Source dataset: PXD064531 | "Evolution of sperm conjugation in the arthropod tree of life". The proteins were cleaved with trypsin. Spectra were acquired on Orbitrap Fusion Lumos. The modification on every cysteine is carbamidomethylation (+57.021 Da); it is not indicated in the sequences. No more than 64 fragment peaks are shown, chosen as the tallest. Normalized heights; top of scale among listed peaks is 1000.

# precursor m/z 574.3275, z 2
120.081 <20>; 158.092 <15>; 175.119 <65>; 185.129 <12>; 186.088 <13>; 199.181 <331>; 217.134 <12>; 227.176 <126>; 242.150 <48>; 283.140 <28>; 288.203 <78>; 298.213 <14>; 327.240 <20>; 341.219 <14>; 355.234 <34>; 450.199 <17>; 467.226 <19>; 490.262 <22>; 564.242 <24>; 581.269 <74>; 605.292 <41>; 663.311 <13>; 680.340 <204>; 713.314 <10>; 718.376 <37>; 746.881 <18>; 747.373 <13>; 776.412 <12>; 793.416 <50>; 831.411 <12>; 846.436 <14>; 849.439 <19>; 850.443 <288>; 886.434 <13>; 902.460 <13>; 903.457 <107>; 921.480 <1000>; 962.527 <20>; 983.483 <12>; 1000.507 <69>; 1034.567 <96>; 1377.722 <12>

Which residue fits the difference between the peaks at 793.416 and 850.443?
The gap amounts to 57.027; the matching residue is glycine (G) at residue mass 57.021.

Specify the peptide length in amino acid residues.
10 amino acid residues.

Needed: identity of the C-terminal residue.
Arginine (R).

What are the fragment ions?
y1 at 175.119 | y3 at 467.226 | y4 at 581.269 | y5 at 680.340 | y6 at 793.416 | y7 at 850.443 | y8 at 921.480 | y9 at 1034.567 | b2 at 227.176 | b3 at 298.213 | b4 at 355.234 | y1-NH3 at 158.092 | y3-NH3 at 450.199 | y4-NH3 at 564.242 | y5-NH3 at 663.311 | a2 at 199.181 | a4 at 327.240 | IA internal at 185.129 | IAG internal at 242.150 | AGIV internal at 341.219

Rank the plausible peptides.
IIAGIVNYER, very high, 99%

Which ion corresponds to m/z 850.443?
The peak at m/z 850.443 belongs to y7, i.e. the last 7 residues (GIVNYER), charge 1+.